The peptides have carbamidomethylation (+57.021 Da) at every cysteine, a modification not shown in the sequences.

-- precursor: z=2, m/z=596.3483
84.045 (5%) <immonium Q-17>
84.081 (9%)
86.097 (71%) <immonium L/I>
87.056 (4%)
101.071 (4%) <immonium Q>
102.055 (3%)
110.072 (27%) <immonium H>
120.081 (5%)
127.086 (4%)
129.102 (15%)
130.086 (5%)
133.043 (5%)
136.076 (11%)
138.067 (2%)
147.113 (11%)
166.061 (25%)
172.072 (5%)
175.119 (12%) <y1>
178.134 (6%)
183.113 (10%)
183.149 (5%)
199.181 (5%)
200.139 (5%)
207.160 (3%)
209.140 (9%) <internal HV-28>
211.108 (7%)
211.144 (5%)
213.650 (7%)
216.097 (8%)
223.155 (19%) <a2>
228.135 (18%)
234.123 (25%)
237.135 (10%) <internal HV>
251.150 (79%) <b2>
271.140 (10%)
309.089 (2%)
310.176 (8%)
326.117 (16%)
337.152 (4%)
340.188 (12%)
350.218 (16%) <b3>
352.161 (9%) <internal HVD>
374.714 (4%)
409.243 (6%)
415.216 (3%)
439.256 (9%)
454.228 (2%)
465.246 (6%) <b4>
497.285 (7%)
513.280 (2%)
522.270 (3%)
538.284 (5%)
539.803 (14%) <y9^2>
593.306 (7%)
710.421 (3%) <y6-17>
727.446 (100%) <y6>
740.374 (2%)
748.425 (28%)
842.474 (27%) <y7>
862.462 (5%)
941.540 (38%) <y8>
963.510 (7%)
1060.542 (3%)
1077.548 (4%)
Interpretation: LHVDPTLLQR (prob. 99%)
Calculated monoisotopic mass: 1190.6772 Da
Precursor mass error: +4.1 ppm
Matched intensity: 56%
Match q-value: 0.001
Protein: Proline iminopeptidase (DPMN_057837, A0A9D4HFD0)
Location: 237-246
Species: Dreissena polymorpha
Order not shown by the fragments: P5-Q9
Another precursor seems to contribute: INTNPIEVYK (2+), giving y1 = 147.113; b2 = 228.135; y2 = 310.176; y3 = 409.243; y4 = 538.284; y6 = 748.425; y7 = 862.462; y8 = 963.510

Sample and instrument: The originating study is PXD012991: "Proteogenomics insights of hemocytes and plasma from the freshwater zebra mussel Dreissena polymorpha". This one is from Dreissena polymorpha. Proteins were proteolysed with trypsin. Spectra were acquired on Q Exactive.